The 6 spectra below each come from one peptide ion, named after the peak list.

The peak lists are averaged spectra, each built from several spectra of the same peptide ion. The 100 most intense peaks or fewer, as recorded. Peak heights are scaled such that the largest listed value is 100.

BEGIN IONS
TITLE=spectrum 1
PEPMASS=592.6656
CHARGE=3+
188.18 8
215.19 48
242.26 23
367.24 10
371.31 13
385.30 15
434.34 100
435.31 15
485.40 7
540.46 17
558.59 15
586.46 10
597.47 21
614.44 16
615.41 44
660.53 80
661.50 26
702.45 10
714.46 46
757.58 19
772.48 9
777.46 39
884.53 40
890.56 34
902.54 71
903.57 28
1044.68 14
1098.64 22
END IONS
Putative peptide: LKEEDVSTLTILVMGK
Estimated probability: 0.90
Ions assigned: 434.34 [y4+], 660.53 [y6+], 242.26 [b2+], 371.31 [b3+], 714.46 [b6+], 902.54 [b8+], 1044.68 [y10-H2O+], 597.47 [b5-H2O+], 884.53 [b8-H2O+], 1098.64 [b10-H2O+], 615.41 [b5+ or b11++], 435.31 [y4+ iso1], 661.50 [y6+ iso1], 903.57 [b8+ iso1]

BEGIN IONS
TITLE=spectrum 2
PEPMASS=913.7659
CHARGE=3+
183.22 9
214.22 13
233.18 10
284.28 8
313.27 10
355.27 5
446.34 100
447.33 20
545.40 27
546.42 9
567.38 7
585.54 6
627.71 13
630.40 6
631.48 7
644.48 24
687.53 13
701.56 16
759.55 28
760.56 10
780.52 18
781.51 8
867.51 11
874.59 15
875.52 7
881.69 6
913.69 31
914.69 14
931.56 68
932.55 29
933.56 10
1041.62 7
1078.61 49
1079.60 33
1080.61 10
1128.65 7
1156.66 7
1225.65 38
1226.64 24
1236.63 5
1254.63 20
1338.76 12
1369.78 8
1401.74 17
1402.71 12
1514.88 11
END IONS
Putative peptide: NVVGHC[Carbamidomethyl]LSTN[Deamidated]GGGFLFFGDDVVPSSR
Estimated probability: 0.99
Ions assigned: 446.34 [y4+], 545.40 [y5+], 644.48 [y6+], 759.55 [y7+], 874.59 [y8+], 931.56 [y9+], 1078.61 [y10+], 1225.65 [y11+], 1338.76 [y12+], 214.22 [b2+], 313.27 [b3+], 780.52 [b7+], 867.51 [b8+], 1254.63 [b13+], 627.71 [b13++], 1401.74 [b14+], 701.56 [b14++], 1514.88 [b15+], 1236.63 [b13-H2O+], 447.33 [y4+ iso1], 546.42 [y5+ iso1], 760.56 [y7+ iso1], 781.51 [b7+ iso1], 875.52 [y8+ iso1], 932.55 [y9+ iso1], 1079.60 [y10+ iso1], 1226.64 [y11+ iso1], 1402.71 [b14+ iso1]

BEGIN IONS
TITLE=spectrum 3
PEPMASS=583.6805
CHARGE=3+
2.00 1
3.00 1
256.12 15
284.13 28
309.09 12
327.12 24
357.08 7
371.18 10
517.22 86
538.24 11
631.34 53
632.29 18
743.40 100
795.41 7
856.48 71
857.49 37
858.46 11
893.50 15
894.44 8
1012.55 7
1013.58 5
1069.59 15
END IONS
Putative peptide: LVAALPN[Deamidated]GGVLLLENVR
Estimated probability: 0.90
Ions assigned: 517.22 [y4+], 743.40 [y6+], 856.48 [y7+], 1012.55 [y9+], 1069.59 [y10+], 284.13 [b3+], 893.50 [b10+], 371.18 [y3-NH3+], 327.12 [a4+], 256.12 [a3+ or y2-H2O+], 857.49 [y7+ iso1], 894.44 [b10+ iso1], 1013.58 [y9+ iso1]

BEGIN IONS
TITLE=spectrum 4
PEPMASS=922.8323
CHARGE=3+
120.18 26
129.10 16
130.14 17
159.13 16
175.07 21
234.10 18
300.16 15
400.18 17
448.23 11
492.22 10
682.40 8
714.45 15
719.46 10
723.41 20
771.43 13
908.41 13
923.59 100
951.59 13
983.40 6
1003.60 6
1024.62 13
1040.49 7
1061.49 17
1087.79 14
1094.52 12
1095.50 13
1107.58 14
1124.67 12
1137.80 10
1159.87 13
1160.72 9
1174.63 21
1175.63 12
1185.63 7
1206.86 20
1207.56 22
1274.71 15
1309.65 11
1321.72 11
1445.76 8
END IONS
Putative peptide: LLQHTTTIYLHHTIVEFAEALTSK
Estimated probability: 0.90
Ions assigned: 234.10 [y2+], 448.23 [y4+], 719.46 [y7+], 1094.52 [y10+], 1207.56 [y11+], 1445.76 [y13+], 723.41 [y13++], 1087.79 [y19++], 1137.80 [y20++], 1206.86 [y21++], 492.22 [b4+], 908.41 [b8+], 1321.72 [b11+], 1024.62 [b17++], 1124.67 [b19++], 1159.87 [b20++], 129.10 [y1-H2O+], 120.18 [imm(F)]

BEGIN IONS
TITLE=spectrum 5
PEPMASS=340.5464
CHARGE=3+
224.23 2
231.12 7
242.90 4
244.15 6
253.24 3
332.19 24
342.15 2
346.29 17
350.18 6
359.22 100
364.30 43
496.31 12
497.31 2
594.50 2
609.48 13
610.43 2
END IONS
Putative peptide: LALLLHPDK
Estimated probability: 0.90
Ions assigned: 359.22 [y3+], 496.31 [y4+], 609.48 [y5+], 244.15 [y2-H2O+], 497.31 [y4+ iso1], 610.43 [y5+ iso1]

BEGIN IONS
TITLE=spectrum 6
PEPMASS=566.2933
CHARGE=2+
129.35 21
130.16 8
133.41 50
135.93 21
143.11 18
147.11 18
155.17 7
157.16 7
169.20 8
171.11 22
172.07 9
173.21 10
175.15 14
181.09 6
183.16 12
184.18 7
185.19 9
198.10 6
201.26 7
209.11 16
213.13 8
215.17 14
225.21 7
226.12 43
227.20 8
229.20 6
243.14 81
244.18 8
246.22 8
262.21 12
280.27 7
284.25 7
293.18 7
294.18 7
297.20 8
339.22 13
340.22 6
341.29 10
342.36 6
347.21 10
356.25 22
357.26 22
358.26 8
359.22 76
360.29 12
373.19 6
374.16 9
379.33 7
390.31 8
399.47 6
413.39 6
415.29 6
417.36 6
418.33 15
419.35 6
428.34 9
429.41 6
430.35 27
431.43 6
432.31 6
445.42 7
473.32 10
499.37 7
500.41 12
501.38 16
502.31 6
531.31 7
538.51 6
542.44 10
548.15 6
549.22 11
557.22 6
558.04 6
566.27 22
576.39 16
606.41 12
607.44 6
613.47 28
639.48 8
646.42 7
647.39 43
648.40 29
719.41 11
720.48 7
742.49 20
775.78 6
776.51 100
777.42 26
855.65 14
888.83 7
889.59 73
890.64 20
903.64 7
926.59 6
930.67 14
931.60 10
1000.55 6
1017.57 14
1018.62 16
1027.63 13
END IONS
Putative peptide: NQIGAFAAPDK
Estimated probability: 0.99
Ions assigned: 147.11 [y1+], 262.21 [y2+], 359.22 [y3+], 430.35 [y4+], 501.38 [y5+], 719.41 [y7+], 776.51 [y8+], 889.59 [y9+], 1017.57 [y10+], 243.14 [b2+], 356.25 [b3+], 341.29 [y3-H2O+], 1000.55 [y10-NH3+], 225.21 [b2-H2O+], 226.12 [b2-NH3+], 339.22 [b3-NH3+], 613.47 [b6-H2O+], 215.17 [a2+], 360.29 [y3+ iso1], 431.43 [y4+ iso1], 502.31 [y5+ iso1], 777.42 [y8+ iso1], 890.64 [y9+ iso1]

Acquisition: The sample was sourced from Zea mays. The spectra were recorded with HCD fragmentation. Fragment masses are of low resolution, good to about 0.5 m/z.